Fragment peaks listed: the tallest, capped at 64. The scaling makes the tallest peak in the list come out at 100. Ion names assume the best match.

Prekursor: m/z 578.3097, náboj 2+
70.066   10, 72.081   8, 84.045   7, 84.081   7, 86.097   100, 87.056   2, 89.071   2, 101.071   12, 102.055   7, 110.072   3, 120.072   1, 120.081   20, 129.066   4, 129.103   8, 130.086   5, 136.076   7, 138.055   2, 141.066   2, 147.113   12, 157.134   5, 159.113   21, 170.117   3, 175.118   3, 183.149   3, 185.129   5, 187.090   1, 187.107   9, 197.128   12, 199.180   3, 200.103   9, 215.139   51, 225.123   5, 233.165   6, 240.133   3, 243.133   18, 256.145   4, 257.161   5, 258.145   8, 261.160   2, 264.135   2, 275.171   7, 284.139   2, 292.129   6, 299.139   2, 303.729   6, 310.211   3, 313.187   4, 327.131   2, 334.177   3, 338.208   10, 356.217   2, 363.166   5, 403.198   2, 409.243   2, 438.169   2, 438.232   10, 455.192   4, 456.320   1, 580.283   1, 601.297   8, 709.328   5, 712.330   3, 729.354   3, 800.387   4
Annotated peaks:
| m/z | ion |
|---|---|
| 147.11 | y1 |
| 275.17 | y2 |
| 438.23 | y3 |
| 601.30 | y4 |
| 729.35 | y5 |
| 800.39 | y6 |
| 243.13 | b2 |
| 356.22 | b3 |
| 129.10 | y1-18 |
| 130.09 | y1-17 |
| 257.16 | y2-18 |
| 258.15 | y2-17 |
| 712.33 | y5-17 |
| 225.12 | b2-18 |
| 338.21 | b3-18 |
| 409.24 | b4-18 |
| 102.06 | a1 |
| 215.14 | a2 |
| 157.13 | int(LA-28) |
| 185.13 | int(LA) |
| 200.10 | int(AQ) |
| 264.14 | int(QY-28) |
| 292.13 | int(QY) |
| 299.14 | int(YY-28) |
| 313.19 | int(LAQ) |
| 327.13 | int(YY) |
| 363.17 | int(AQY) |
| 455.19 | int(QYY) |
| 84.05 | imm E-18 |
| 84.08 | imm K-17 |
| 86.10 | imm L/I |
| 101.07 | imm Q |
| 136.08 | imm Y |
Sequences that fit: {"ELLAQYYQK": "fairly confident, 90%"}
Modifications: none | Chemical formula: C54H82N12O16 | Precursor error: +6.6 ppm | Share of listed intensity explained: 70% | Backbone bonds with an ion: 7 of 8 | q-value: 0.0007 | Measured neutral mass: 1154.605 Da

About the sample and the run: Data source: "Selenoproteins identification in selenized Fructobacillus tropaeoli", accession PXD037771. The specimen is from Fructobacillus tropaeoli. Experimental condition: strain: CRL 2034; material: cell-free extract; medium: MRSf; time: 24 h growth; extract: size-exclusion chromatography selenium peak fraction, trypsin digest. Proteins were cut into peptides with trypsin. Acquisition: HCD on Q Exactive HF.